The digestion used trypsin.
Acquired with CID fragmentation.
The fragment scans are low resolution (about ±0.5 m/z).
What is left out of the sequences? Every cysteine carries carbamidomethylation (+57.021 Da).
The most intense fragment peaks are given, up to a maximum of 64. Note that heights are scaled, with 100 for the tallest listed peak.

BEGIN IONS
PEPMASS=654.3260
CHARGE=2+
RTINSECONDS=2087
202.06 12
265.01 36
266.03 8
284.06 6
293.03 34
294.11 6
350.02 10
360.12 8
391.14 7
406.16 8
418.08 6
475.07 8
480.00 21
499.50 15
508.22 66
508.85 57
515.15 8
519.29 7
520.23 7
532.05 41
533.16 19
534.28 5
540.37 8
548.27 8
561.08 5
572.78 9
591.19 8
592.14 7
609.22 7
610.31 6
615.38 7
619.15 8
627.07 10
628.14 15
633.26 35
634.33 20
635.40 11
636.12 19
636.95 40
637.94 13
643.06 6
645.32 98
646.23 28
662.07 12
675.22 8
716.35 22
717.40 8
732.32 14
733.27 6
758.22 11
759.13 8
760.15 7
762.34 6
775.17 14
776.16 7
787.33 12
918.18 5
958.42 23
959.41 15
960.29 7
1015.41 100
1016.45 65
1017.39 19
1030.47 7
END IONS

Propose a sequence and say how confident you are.
YEGPEVNTSLAK
Probability: 0.98

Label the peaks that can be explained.
418.08 → y(4)
519.29 → y(5)
633.26 → y(6)
732.32 → y(7)
958.42 → y(9)
1015.41 → y(10)
508.22 → y(10)++
572.78 → y(11)++
293.03 → b(2)
350.02 → b(3)
675.22 → b(6)
615.38 → y(6)-H2O
265.01 → a(2)
548.27 → a(5)
645.32 → prec-H2O++
733.27 → y(7) isotope
959.41 → y(9) isotope
1016.45 → y(10) isotope